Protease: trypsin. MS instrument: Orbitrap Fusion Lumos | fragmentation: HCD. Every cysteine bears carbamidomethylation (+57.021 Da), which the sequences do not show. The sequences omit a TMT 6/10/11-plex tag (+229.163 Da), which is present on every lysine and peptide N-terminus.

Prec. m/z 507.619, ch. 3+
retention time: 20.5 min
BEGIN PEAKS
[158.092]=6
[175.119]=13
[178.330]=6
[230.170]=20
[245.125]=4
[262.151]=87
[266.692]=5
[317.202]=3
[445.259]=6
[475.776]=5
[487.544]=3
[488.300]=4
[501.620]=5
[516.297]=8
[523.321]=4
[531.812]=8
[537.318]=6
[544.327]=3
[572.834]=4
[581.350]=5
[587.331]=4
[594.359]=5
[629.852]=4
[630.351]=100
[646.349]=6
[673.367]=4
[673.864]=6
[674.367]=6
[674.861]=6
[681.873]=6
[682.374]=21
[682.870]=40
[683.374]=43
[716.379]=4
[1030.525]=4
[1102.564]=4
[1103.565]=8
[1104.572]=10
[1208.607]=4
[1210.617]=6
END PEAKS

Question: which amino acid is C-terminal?
The residue is arginine (R).

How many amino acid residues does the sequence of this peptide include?
A total of 11 residues.

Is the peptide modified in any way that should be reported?
No, nothing to report.

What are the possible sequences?
SGAAAEKADSR - firm, 99%

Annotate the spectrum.
175.119 y1
262.151 y2
317.202 b1
445.259 b3
516.297 b4
587.331 b5
716.379 b6
537.318 b7 2+
572.834 b8 2+
630.351 b9 2+
673.864 b10 2+
158.092 y1-NH3
245.125 y2-NH3
488.300 a4
501.620 parent-H2O 3+
544.327 int KAD
673.367 int EKAD
230.170 intact tag
674.367 b10 2+ 13C

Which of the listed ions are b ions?
b1, b3, b4, b5, b6, b7, b8, b9 and b10.

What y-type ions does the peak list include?
y1 and y2.